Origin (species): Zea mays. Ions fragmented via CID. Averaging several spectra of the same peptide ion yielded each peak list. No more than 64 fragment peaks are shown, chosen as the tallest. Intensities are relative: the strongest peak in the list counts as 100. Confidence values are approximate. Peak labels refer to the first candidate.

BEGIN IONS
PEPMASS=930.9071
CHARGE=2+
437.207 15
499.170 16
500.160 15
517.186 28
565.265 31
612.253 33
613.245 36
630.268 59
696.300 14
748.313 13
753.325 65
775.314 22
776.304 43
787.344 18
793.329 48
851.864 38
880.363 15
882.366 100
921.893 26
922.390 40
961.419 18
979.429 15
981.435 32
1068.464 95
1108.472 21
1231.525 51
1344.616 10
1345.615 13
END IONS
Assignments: y3 (437.207), y4 (565.265), y5 (696.300), y6 (753.325), y7 (882.366), y8 (981.435), y9 (1068.464), y10 (1231.525), y11 (1344.616), y13(2+) (787.344), y14(2+) (851.864), b5 (517.186), b6 (630.268), b7 (793.329), b8 (880.363), b9 (979.429), b10 (1108.472), b5-H2O (499.170), b5-NH3 (500.160), b6-H2O (612.253), b6-NH3 (613.245), b7-H2O (775.314), b7-NH3 (776.304), b9-H2O (961.419), prec-H2O(2+) (921.893), prec-NH3(2+) (922.390), y11 iso1 (1345.615)
What it could be:
- SAEN[+0.9840]NLYSVEGMQFDR: 75%
- SAENN[+0.9840]LYSVEGMQFDR: 25%
The fragments leave the site open.